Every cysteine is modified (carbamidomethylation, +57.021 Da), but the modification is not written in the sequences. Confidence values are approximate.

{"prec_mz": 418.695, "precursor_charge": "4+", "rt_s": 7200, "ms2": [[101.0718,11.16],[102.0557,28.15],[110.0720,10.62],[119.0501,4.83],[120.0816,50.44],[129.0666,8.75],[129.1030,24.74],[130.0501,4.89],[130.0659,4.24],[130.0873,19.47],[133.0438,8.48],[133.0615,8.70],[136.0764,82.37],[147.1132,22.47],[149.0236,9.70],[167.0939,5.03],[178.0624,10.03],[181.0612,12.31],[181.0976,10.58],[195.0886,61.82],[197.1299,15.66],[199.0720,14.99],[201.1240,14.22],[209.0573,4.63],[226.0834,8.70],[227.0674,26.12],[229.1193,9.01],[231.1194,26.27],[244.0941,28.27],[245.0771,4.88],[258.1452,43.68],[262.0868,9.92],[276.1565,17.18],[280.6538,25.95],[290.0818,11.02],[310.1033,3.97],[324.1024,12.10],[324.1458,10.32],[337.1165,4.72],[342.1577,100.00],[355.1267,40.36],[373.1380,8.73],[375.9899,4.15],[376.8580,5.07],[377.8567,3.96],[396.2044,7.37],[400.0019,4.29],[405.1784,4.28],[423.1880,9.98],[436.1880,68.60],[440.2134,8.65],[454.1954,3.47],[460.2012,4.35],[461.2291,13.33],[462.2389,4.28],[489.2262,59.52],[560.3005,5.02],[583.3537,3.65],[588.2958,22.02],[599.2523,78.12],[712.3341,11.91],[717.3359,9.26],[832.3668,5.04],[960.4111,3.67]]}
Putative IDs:
1) GHFFVEDQIYCEK, 0.99
Modifications: only the fixed ones
Elemental formula: C76H106N18O23S
Explained intensity: 79%
From protein: PDZ and LIM domain protein 1 (PDLIM1, O00151)
Interpreted peaks: 101.0718 imm Q, 102.0557 imm E, 110.0720 imm H, 120.0816 imm F, 129.1030 y1-H2O, 130.0873 y1-NH3, 133.0438 imm C(cam), 136.0764 imm Y, 147.1132 y1, 167.0939 a2, 195.0886 b2, 201.1240 int. VE-CO, 227.0674 int. ED-H2O, 229.1193 int. VE, 244.0941 int. DQ, 245.0771 int. ED, 258.1452 y2-H2O, 262.0868 int. CE-CO, 276.1565 y2, 290.0818 int. CE, 324.1024 int. YC, 324.1458 b3-H2O, 342.1577 b3, 355.1267 int. EDQ-H2O, 373.1380 int. EDQ, 436.1880 y3, 461.2291 a4, 489.2262 b4, 560.3005 a5, 588.2958 b5, 599.2523 y4, 712.3341 y5, 717.3359 b6, 832.3668 b7

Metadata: Species of origin: Homo sapiens. Recorded for this sample: material: colorectal tissue, microdissected cells (FFPE); clinical group: adenoma. Protein digestion was performed with trypsin. Precursors were fragmented using HCD.